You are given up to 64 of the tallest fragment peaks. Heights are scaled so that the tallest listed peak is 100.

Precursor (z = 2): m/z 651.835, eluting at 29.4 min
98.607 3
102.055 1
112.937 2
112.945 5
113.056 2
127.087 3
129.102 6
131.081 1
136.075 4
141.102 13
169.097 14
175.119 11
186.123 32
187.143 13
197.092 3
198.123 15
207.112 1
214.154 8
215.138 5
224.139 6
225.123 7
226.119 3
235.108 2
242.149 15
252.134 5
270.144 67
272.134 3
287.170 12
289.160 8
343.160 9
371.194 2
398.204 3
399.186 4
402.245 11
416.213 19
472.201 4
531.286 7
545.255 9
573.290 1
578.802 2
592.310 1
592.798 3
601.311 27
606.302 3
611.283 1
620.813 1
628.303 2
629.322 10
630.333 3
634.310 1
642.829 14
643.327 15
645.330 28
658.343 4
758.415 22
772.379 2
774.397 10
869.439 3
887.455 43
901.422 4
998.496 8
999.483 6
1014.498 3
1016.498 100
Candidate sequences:
#1 TK[+57.0215]EEINELNR	probable, 90%
Modifications: carbamidomethylation on K2 | Elemental formula: C53H91N17O21 | Bonds covered: 9 of 9 | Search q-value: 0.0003 | Precursor neutral mass: 1301.655 Da | Order not shown by the fragments: none
Assigned peaks:
y8: 1016.50
b2-NH3: 270.14
y7: 887.46
y5: 645.33
y9^2: 601.31
y6: 758.42
b3: 416.21
precursor-NH3^2: 643.33
precursor-H2O^2: 642.83
b2: 287.17
y1: 175.12
y3: 402.25
b4: 545.26
y2: 289.16
y8-H2O: 998.50
y4: 531.29
b5: 658.34
b7: 901.42
b3-NH3: 399.19
b3-H2O: 398.20
y7-H2O: 869.44
y9-NH3^2: 592.80
y2-NH3: 272.13
b8: 1014.50
y6-NH3^2: 371.19
b6: 772.38
y5-NH3: 628.30
immonium E: 102.06
y9-H2O^2: 592.31

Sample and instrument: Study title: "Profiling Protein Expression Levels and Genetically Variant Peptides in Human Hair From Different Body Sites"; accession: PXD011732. Sample source (organism): Homo sapiens. Hair shafts from four body sites of subjects were analysed by label-free shotgun proteomics to test whether protein profiles and genetically variant peptides depend on anatomic site. The aim is forensic identification of individuals and of the site of origin of hair. Protein digestion was performed with trypsin. Precursors were fragmented using HCD; instrument: Q Exactive.